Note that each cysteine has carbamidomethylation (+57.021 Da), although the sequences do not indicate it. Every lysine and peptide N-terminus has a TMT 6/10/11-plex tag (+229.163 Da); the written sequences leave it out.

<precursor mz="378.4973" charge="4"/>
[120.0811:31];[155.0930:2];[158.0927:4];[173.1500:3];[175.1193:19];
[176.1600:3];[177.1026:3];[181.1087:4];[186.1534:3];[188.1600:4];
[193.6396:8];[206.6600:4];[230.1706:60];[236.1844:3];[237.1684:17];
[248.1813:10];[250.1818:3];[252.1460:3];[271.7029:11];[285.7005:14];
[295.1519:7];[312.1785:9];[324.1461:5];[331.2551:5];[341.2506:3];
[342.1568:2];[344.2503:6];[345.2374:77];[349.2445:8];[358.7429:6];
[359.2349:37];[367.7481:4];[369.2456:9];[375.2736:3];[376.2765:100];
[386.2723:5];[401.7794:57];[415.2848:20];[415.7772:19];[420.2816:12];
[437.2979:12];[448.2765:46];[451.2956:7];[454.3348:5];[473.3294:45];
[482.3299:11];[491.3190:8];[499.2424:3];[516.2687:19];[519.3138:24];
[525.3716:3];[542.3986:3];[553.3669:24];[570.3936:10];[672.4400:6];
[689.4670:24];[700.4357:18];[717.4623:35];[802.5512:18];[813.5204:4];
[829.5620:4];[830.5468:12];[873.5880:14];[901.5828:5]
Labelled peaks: 376.2765 (y1 +K), 473.3294 (y2 +P), 237.1684 (y2++), 386.2723 (b1 +R), 193.6396 (b1++), 250.1818 (b2++ +L), 570.3936 (b3 +A), 285.7005 (b3++), 717.4623 (b4 +F), 359.2349 (b4++), 830.5468 (b5 +I), 415.7772 (b5++), 901.5828 (b6 +A), 451.2956 (b6++), 482.3299 (b2-NH3), 553.3669 (b3-NH3), 700.4357 (b4-NH3), 813.5204 (b5-NH3), 542.3986 (a3), 689.4670 (a4), 802.5512 (a5), 873.5880 (a6), 120.0811 (immonium F), 230.1706 (cleaved tag)
First choice: RLAFIAHPK, secure
PTMs: only the fixed ones; Monoisotopic mass: 1509.9549 Da; Explained intensity: 54%; Cleavages seen: 8 of 8; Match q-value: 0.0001; Precursor neutral mass: 1509.960 Da; Order not shown by the fragments: none

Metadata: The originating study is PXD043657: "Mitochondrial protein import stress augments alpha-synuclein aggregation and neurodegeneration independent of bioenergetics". Species sampled: Mus musculus. Conditions of this sample: material: spinal cord, Triton X-100 insoluble fraction; extract: 0.5% Triton X-100 insoluble fraction. Proteolysis was carried out with trypsin. For these measurements the instrument was Orbitrap Fusion Lumos.